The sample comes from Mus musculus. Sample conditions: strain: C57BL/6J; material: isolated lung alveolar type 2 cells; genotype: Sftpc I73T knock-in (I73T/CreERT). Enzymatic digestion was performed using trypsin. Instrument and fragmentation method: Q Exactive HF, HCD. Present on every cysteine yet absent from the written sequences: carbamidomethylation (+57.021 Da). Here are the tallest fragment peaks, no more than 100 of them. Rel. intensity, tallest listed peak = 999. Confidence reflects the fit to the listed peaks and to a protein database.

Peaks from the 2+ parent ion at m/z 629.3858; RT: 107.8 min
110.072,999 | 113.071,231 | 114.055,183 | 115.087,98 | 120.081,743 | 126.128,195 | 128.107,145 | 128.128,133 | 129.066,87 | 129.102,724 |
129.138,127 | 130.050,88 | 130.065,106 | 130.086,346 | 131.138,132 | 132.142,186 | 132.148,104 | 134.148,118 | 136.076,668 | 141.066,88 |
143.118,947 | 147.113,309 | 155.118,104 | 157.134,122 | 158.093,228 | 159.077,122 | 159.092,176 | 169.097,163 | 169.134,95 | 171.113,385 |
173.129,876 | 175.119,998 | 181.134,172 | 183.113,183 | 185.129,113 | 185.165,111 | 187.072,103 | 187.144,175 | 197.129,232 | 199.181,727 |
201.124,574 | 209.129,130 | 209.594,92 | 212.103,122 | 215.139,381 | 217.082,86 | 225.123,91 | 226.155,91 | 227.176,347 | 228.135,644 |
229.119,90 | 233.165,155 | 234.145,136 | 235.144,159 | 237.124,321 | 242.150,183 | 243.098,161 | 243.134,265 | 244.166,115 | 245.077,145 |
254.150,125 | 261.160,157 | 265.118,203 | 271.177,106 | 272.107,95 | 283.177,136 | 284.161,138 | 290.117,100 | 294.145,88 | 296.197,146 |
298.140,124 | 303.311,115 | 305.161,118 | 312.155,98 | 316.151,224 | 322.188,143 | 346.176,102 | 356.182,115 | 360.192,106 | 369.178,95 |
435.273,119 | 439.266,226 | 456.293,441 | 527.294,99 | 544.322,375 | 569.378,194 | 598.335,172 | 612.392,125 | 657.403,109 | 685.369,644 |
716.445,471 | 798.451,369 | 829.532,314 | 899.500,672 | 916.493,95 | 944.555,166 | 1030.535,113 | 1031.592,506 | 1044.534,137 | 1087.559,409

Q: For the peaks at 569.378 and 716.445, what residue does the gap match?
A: The match is phenylalanine (F): gap 147.067, residue mass 147.068.

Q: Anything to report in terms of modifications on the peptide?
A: Modifications to report: none.

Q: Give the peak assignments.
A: 175.119 y1 +R, 456.293 y4 +PAL, 569.378 y5 +I, 716.445 y6 +F, 829.532 y7 +I, 944.555 y8 +D, 1031.592 y9 +S, 227.176 b2 +LL, 158.093 y1-NH3, 271.177 y2-NH3, 439.266 y4-NH3, 296.197 b3-H2O, 199.181 a2, 298.140 int(LSD-H2O), 316.151 int(LSD), 120.081 imm F

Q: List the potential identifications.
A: LLSDIFIPALR
Reliability: very high, 99%
Other candidates: none close